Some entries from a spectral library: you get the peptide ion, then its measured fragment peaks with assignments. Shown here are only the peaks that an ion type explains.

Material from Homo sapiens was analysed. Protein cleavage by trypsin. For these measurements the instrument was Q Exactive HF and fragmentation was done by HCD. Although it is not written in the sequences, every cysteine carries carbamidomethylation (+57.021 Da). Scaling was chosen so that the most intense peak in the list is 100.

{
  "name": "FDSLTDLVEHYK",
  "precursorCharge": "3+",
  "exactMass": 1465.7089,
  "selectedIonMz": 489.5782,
  "mzs": [120.081, 129.102, 130.086, 136.076, 147.113, 173.128, 187.144, 201.123, 215.139, 235.107, 263.103, 267.108, 310.176, 330.166, 366.176, 430.171, 445.206, 447.234, 576.278, 675.346, 788.429, 903.460, 1004.507],
  "intensities": [63, 14, 7, 100, 9, 18, 6, 8, 4, 10, 9, 4, 11, 3, 4, 3, 5, 9, 12, 11, 7, 8, 13],
  "annotation": ["imm. F", "y1-18", "y1-17", "imm. Y", "y1", "internal SL-28", "internal LT-28", "internal SL", "internal LT", "a2", "b2", "internal EH", "y2", "internal LTD", "internal VEH", "internal EHY", "b4-18", "y3", "y4", "y5", "y6", "y7", "y8"]
}
Reliability: almost certain